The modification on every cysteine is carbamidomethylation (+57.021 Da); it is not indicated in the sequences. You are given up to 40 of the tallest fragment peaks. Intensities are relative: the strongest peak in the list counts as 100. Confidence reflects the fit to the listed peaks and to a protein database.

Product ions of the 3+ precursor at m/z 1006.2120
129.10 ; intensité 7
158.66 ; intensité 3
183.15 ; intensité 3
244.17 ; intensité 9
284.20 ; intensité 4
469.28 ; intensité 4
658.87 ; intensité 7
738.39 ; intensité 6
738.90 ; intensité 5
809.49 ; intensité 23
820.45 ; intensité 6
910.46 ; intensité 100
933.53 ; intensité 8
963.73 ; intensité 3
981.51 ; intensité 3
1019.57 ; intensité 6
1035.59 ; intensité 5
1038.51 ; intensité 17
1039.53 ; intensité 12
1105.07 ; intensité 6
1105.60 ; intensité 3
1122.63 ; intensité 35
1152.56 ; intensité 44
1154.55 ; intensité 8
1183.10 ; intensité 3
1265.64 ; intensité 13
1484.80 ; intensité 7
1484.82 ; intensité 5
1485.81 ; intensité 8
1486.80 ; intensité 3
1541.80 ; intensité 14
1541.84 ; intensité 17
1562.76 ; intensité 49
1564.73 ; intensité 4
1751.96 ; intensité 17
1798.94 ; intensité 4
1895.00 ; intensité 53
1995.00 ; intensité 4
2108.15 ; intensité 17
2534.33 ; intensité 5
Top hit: GLLAQGLRPESPPPAGPLLNGAPAGESPQPK (prob. 0.99)
PTMs: none | Theoretical neutral mass: 3015.6142 Da | Error: +0.0 ppm | Matched intensity: 69% | Cleavages seen: 15 of 30 | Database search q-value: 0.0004 | Source protein: Protein Niban 2 (NIBAN2, Q96TA1) | Location: 655-685 | Organism: Homo sapiens | Neutral mass: 3015.614 Da
Explained peaks: 129.10 = y1-H2O, 244.17 = y2, 284.20 = b3, 469.28 = y4, 658.87 = b13²⁺, 738.39 = y15²⁺, 809.49 = b8, 910.46 = y9, 981.51 = y10, 1035.59 = b10, 1038.51 = y11, 1105.60 = b11-NH3, 1122.63 = b11, 1152.56 = y12, 1265.64 = y13, 1484.82 = b15, 1541.84 = b16, 1751.96 = b18, 1895.00 = y20, 2534.33 = y26

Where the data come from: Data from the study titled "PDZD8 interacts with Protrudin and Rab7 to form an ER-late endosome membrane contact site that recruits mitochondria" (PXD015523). Sample organism: Homo sapiens. The peptides result from digestion with trypsin. Acquired on Q Exactive Plus. Where isotope peaks gave a fragment's charge, it was converted to its singly charged m/z.